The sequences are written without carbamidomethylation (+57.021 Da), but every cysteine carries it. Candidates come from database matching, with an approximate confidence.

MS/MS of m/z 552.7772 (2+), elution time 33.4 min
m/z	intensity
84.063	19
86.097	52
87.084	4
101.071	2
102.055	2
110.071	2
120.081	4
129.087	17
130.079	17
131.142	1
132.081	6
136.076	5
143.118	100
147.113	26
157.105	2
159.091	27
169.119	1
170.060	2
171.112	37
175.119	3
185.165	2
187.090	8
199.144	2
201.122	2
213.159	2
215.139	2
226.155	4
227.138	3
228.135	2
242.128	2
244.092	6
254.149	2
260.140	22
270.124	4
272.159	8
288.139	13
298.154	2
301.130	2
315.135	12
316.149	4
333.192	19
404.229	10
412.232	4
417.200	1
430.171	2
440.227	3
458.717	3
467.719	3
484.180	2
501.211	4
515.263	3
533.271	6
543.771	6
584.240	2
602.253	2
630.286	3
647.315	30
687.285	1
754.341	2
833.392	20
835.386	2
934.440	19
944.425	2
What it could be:
* GLTWNEAWK (very strong)
Mods: none
Elemental formula: C52H73N13O14
Precursor mass error: -0.1 ppm
Matched intensity: 68%
Cleavages seen: 7 of 8
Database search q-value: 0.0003
Protein match: Alpha-1,4 glucan phosphorylase (GSMUA_145150.1, A0A804IYT3)
Stretches of unproven order: G1-L2
Assigned peaks: 143.118 = a_2, 86.097 = imm(L/I), 171.112 = b_2, 647.315 = y_5, 159.091 = imm(W), 147.113 = y_1, 833.392 = y_6, 333.192 = y_2, 934.440 = y_7, 404.229 = y_3, 272.159 = b_3, 244.092 = int(NE), 543.771 = precursor-H2O++, 533.271 = y_4, 501.211 = int(WNEA), 467.719 = y_7++, 515.263 = y_4-H2O, 630.286 = y_5-NH3, 440.227 = b_4-H2O, 458.717 = y_7-H2O++, 430.171 = int(WNE), 254.149 = b_3-H2O, 215.139 = int(LT), 301.130 = int(WN), 102.055 = imm(E), 417.200 = y_6++

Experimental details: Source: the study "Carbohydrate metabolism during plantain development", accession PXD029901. Sample species: Musa AAB Group. Experimental condition: material: fruit pulp; extract: phenol extraction, ammonium acetate precipitation, tryptic digest. Proteins were subjected to digestion with trypsin. Acquisition instrument: Q Exactive.